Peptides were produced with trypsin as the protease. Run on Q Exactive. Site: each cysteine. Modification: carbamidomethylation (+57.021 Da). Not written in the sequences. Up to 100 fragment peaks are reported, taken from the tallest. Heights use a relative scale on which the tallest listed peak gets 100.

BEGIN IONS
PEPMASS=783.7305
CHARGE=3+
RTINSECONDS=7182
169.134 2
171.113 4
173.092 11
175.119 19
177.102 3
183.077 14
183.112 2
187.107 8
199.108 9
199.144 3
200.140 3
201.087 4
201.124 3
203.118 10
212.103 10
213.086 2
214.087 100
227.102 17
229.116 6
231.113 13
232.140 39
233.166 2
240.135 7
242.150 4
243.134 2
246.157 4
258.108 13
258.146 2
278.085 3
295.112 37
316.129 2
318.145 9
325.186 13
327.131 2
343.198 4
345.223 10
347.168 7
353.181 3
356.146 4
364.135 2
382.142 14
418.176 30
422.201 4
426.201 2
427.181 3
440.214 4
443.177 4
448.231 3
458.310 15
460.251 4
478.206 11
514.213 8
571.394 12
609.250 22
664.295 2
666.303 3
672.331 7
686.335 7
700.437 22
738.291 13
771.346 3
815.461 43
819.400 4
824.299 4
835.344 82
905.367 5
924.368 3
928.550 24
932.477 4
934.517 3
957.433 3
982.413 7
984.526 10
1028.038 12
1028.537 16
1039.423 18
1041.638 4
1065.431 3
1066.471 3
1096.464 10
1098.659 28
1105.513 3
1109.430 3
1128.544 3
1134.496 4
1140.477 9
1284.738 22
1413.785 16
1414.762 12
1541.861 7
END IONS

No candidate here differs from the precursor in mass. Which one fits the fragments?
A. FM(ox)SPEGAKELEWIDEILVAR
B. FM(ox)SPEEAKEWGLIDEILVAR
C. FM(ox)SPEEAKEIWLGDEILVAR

FM(ox)SPEEAKEWGLIDEILVAR, choice B. Ion matches (b and y): 12 for A, 17 for B and 14 for C.

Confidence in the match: high, 99%
Labelled peaks: 815.46 -> y7, 295.11 -> b2, 1098.66 -> y10, 928.55 -> y8, 1284.74 -> y11, 700.44 -> y6, 175.12 -> y1, 1028.54 -> y18++ 13C, 1413.79 -> y12, 458.31 -> y4, 382.14 -> b3, 231.11 -> b2-CH4SO, 571.39 -> y5, 1028.04 -> y18++, 345.22 -> y3, 984.53 -> y17++, 318.15 -> b3-CH4SO, 1541.86 -> y13, 356.15 -> PEE internal, 246.16 -> y2, 1041.64 -> y9, 443.18 -> SPEE internal, 427.18 -> PEEA internal, 364.14 -> b3-H2O